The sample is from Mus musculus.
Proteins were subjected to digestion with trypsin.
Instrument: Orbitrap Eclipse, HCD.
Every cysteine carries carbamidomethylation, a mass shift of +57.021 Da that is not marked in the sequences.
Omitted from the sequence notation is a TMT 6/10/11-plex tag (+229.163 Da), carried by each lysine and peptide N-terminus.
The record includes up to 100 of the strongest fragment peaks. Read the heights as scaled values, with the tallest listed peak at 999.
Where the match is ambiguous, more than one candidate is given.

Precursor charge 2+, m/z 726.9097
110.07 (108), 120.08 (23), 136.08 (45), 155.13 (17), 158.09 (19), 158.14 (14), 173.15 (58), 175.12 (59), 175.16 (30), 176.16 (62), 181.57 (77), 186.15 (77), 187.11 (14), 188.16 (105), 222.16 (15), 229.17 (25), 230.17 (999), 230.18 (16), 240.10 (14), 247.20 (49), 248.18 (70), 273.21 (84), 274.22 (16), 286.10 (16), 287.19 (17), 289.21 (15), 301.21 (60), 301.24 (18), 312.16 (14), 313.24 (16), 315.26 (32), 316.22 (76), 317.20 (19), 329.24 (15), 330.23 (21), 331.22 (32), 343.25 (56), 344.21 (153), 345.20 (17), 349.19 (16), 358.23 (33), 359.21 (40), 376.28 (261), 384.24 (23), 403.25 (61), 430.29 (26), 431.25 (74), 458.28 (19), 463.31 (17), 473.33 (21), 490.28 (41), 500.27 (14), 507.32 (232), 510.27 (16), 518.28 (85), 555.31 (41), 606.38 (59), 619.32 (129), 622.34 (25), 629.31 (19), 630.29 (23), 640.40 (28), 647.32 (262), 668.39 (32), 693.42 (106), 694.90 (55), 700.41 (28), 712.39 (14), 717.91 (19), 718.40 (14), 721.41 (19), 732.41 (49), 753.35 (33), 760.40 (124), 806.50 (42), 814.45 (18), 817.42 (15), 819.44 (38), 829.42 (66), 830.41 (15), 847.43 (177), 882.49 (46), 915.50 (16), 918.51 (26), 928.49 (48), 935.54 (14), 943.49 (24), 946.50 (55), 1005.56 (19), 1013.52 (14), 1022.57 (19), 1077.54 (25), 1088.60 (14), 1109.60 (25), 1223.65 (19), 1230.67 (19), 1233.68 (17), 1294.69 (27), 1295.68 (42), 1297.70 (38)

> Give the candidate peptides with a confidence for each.
NSSELSVMK
Posterior probability: 99%

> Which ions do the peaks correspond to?
230.17 is whole tag | 316.22 is a_1 | 344.21 is b_1 | 376.28 is y_1 | 403.25 is a_2 | 431.25 is b_2 | 490.28 is a_3 | 500.27 is b_3-H2O | 507.32 is y_2 | 518.28 is b_3 | 555.31 is y_8++ | 606.38 is y_3 | 619.32 is a_4 | 629.31 is b_4-H2O | 630.29 is b_4-NH3 | 647.32 is b_4 | 693.42 is y_4 | 717.91 is parent-H2O++ | 718.40 is parent-NH3++ | 732.41 is a_5 | 760.40 is b_5 | 806.50 is y_5 | 819.44 is a_6 | 829.42 is b_6-H2O | 830.41 is b_6-NH3 | 847.43 is b_6 | 918.51 is y_6-NH3 | 928.49 is b_7-H2O | 935.54 is y_6 | 946.50 is b_7 | 1005.56 is y_7-NH3 | 1022.57 is y_7 | 1077.54 is b_8 | 1109.60 is y_8

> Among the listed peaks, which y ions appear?
y1, y2, y3, y4, y5, y6, y7 and y8.

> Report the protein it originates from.
Epidermal growth factor receptor kinase substrate 8 (Eps8, Q08509), residues 545 to 553.